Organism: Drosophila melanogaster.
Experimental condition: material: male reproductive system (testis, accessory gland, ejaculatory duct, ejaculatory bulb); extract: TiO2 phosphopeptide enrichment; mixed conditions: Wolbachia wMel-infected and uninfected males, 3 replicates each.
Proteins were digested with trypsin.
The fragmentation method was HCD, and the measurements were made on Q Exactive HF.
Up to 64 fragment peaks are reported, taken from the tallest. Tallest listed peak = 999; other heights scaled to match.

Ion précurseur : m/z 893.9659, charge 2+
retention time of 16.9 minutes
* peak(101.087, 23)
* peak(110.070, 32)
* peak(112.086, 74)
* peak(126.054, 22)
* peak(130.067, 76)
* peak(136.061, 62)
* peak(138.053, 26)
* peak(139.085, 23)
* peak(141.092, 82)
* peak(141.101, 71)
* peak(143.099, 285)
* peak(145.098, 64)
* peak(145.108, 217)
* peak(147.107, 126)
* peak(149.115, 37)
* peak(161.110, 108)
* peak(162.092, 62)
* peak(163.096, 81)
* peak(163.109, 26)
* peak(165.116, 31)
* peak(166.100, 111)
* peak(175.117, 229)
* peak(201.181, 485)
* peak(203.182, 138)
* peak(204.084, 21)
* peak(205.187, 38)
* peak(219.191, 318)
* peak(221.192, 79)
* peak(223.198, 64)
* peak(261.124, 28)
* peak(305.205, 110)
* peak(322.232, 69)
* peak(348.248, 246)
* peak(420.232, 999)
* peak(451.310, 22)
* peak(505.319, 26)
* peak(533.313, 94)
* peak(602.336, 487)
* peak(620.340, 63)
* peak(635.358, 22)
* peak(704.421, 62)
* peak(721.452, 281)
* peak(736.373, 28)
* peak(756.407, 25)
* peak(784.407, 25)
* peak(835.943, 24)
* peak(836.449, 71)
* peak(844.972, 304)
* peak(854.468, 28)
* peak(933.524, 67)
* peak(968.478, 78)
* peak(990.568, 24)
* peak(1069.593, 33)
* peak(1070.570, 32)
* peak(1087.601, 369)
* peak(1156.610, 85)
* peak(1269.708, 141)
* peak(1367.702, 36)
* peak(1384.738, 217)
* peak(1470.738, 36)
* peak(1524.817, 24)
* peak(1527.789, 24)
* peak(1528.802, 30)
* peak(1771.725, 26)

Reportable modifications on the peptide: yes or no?
Yes, this peptide carries an iTRAQ 8-plex tag on the N-terminus, phosphorylation on S3 and an iTRAQ 8-plex tag on K9.

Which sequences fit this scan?
(itraq8)-DIS(ph)PGPDNK(itraq8)R [99%]

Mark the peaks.
112.086 (immonium R-NH3), 175.117 (y1), 420.232 (b1), 505.319 (a2), 533.313 (b2), 602.336 (b3-H3PO4), 635.358 (y9-H3PO4^2+), 704.421 (y3-NH3), 721.452 (y3), 756.407 (b5-H3PO4), 844.972 (p-H3PO4^2+), 933.524 (y5), 968.478 (b7-H3PO4), 990.568 (y6), 1069.593 (y7-H2O), 1070.570 (y7-NH3), 1087.601 (y7), 1156.610 (y8-H3PO4), 1269.708 (y9-H3PO4), 1367.702 (y9)

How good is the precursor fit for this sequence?
The calculated value is m/z 893.9691, and the resulting error is -3.5 ppm.